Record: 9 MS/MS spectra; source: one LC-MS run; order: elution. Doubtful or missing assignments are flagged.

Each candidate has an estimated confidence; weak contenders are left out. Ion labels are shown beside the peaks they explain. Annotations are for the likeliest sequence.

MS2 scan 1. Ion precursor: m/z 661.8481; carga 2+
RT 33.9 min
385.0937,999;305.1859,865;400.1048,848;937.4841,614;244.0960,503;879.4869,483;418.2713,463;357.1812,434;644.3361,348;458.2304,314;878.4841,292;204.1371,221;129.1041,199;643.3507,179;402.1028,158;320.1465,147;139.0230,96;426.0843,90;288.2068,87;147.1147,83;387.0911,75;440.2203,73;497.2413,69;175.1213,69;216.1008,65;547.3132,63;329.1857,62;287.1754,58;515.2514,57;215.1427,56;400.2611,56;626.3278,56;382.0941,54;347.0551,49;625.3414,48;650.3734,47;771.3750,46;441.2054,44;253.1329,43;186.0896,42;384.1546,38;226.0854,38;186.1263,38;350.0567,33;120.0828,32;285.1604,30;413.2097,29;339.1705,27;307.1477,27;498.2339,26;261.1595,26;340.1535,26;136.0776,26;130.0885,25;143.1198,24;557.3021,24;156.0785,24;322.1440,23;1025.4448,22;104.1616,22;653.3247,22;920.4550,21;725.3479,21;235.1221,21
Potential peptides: no reliable match
Measured neutral mass: 1321.682 Da

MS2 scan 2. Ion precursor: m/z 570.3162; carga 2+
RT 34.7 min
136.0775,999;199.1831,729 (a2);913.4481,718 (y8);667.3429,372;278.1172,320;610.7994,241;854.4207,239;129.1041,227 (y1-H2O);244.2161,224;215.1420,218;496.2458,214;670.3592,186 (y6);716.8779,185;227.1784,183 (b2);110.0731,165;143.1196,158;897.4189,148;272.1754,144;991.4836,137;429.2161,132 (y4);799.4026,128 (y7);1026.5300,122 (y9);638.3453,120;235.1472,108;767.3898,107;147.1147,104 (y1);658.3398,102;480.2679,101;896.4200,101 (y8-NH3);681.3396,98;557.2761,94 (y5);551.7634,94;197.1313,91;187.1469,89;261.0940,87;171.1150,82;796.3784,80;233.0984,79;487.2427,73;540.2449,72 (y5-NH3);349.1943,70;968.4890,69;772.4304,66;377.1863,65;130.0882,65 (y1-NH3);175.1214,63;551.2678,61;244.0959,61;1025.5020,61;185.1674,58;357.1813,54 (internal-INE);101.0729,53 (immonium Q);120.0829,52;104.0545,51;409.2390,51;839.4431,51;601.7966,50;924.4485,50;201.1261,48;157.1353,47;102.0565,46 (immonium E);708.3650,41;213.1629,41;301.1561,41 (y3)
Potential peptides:
1) IINELQQN[-17.0265]GK (tentative)
2) IINELQQ[-17.0265]NGK (speculative)
The site of the modification is ambiguous.
Measured neutral mass: 1138.618 Da

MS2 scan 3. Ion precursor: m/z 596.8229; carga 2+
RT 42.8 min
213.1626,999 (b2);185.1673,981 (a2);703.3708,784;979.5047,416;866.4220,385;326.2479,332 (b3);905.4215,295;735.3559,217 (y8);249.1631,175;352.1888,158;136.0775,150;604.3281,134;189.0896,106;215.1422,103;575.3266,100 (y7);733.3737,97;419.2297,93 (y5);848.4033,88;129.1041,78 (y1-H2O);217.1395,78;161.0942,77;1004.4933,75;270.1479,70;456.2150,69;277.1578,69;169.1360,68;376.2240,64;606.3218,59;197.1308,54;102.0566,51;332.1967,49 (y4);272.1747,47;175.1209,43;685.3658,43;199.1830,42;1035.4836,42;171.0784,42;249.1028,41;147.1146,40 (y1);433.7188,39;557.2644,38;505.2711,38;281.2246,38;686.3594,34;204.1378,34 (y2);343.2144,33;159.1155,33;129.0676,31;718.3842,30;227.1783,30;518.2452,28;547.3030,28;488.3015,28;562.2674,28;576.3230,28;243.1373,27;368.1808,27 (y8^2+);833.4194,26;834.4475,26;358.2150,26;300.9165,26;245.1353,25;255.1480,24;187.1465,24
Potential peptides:
1) VILMC[+57.0215]GVSGAGK picked at isotope +1 (firm)
Measured neutral mass: 1191.631 Da (M+1 peak)
Order taken from the database: V1-I2, G6-V7, G9-A10

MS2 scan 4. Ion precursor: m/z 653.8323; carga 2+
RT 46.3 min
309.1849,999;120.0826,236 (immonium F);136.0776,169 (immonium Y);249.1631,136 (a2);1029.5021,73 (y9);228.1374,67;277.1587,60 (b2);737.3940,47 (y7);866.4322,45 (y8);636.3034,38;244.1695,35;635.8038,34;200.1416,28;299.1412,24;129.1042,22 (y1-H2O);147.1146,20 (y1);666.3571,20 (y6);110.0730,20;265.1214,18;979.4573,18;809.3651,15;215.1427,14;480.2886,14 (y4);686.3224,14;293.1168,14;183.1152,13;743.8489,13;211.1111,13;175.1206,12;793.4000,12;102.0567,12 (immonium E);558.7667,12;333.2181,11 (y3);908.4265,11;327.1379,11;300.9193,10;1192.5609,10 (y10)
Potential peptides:
1) LYYEAGEFSVK picked at isotope +1 (firm)
Measured neutral mass: 1305.650 Da (M+1 peak)
Order taken from the database: G6-E7, S9-V10

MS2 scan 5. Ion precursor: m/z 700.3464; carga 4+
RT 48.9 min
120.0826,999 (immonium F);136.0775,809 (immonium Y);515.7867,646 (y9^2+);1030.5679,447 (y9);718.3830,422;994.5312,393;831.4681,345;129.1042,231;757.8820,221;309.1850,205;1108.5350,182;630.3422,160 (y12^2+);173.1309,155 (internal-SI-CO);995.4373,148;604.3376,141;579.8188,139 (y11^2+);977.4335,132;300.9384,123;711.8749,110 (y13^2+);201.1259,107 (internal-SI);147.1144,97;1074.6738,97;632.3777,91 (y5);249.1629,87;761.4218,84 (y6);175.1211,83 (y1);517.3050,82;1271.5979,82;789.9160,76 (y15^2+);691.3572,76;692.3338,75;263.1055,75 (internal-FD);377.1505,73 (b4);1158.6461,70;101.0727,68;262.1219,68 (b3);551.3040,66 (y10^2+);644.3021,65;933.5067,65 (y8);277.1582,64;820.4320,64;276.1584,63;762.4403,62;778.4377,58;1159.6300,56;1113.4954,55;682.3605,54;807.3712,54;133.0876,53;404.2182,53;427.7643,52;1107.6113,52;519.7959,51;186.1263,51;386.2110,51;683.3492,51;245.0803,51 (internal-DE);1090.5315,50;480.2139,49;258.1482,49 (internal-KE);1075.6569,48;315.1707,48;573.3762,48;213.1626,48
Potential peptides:
1) GGFDEEDAHFIGVYTGAPTAESIKER picked at isotope +2 (good)
Measured neutral mass: 2797.356 Da (M+2 peak)
Order taken from the database: G1-F3, E5-I11, G12-V13, T19-A20, S22-E25

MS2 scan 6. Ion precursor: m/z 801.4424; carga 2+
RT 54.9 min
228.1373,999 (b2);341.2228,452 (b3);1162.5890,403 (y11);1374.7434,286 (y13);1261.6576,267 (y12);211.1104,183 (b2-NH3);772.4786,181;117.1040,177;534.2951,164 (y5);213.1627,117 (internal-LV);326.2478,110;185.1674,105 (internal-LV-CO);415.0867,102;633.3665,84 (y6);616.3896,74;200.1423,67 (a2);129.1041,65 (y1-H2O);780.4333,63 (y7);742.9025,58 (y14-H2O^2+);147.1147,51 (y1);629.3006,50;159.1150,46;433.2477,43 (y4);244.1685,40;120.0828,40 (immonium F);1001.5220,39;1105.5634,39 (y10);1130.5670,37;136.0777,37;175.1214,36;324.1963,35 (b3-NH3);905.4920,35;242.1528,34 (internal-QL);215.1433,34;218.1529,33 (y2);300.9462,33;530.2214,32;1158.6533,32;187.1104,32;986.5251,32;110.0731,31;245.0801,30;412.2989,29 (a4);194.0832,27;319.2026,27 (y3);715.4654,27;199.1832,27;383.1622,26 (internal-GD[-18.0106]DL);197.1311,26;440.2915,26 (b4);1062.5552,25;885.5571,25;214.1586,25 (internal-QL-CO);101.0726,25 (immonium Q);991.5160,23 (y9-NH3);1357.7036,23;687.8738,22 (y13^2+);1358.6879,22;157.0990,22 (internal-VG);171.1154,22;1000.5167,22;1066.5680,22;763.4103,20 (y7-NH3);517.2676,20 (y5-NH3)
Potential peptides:
1) VQLVGD[-18.0106]DLFVTNTAK (tentative)
2) VQLVGDD[-18.0106]LFVTNTAK (speculative)
The site of the modification is ambiguous.
Measured neutral mass: 1600.870 Da

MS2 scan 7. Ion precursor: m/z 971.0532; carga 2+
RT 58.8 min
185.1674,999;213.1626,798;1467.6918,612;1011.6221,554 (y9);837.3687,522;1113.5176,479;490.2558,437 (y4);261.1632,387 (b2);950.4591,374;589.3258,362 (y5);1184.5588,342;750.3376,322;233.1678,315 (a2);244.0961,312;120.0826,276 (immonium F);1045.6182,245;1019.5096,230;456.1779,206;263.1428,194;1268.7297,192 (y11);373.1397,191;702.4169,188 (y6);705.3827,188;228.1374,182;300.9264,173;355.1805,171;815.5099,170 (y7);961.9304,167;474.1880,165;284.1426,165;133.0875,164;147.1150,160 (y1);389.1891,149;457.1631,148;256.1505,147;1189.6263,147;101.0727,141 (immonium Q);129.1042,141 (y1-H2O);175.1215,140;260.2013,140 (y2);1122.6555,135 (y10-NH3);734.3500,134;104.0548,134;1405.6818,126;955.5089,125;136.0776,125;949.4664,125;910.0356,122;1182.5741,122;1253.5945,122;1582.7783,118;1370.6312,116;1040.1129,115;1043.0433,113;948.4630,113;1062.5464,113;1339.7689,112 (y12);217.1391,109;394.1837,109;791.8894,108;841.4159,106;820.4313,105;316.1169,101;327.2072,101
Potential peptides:
1) LFLNNAEQPVLIVN[+0.9840]DLK (good)
Measured neutral mass: 1940.092 Da
Order taken from the database: L1-F2, L3-N5, E7-Q8, P9-V10, N14-D15

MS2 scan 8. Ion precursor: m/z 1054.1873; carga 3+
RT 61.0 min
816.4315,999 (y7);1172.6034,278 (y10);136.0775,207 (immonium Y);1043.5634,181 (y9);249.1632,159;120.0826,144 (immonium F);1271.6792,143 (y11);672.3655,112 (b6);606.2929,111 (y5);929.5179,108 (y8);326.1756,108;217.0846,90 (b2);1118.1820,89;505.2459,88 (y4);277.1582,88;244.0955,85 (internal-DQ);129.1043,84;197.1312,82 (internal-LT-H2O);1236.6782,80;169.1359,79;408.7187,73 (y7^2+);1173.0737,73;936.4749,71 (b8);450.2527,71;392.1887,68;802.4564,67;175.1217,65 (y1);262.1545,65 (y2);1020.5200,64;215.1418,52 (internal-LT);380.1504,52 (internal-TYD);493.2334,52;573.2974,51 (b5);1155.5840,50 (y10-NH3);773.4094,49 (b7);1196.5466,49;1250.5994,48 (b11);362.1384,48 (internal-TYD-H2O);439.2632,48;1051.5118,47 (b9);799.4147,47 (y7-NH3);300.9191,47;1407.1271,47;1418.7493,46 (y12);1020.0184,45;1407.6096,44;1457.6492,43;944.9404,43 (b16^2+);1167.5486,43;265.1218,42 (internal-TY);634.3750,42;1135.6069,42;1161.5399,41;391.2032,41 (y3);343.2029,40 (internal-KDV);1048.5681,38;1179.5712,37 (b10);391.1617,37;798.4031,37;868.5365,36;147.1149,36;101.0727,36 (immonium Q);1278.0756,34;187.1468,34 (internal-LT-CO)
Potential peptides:
1) SELKDVTYDQATFDQFVENLPLTNESR picked at isotope +1 (good)
2) SELKDVTYDQATFDQ[+0.9840]FVENLPLTNESR (speculative)
Either deamidation, or the instrument picked a heavier isotope.
Measured neutral mass: 3159.540 Da (M+1 peak)
Order taken from the database: S1-E2, L3-D5, T12-Q15, P21-L22

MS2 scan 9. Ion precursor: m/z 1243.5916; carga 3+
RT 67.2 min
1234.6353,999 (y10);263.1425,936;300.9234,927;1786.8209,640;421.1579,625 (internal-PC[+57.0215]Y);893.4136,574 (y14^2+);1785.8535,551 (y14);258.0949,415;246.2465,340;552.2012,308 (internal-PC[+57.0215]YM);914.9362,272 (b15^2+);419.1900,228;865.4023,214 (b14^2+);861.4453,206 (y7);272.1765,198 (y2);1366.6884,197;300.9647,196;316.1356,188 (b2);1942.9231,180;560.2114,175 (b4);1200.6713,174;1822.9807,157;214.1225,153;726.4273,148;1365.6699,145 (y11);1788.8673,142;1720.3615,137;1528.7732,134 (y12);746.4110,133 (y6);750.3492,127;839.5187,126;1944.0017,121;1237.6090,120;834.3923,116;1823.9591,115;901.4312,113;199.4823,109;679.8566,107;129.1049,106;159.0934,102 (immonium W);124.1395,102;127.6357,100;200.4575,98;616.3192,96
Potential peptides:
1) WEEDWEDIKADVVNVIPC[+57.0215]YMPYIDAQFQPR picked at isotope +2 (tentative)
2) WEEDWEDIKADVVN[+0.9840]VIPC[+57.0215]YMPYIDAQFQPR picked at isotope +1 (speculative)
Either deamidation, or the instrument picked a heavier isotope.
Measured neutral mass: 3727.753 Da (M+2 peak)

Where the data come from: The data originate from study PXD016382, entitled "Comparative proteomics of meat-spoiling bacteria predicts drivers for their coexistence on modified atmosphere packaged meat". Digestion: trypsin. MS/MS on Q Exactive HF-X, fragmentation by HCD.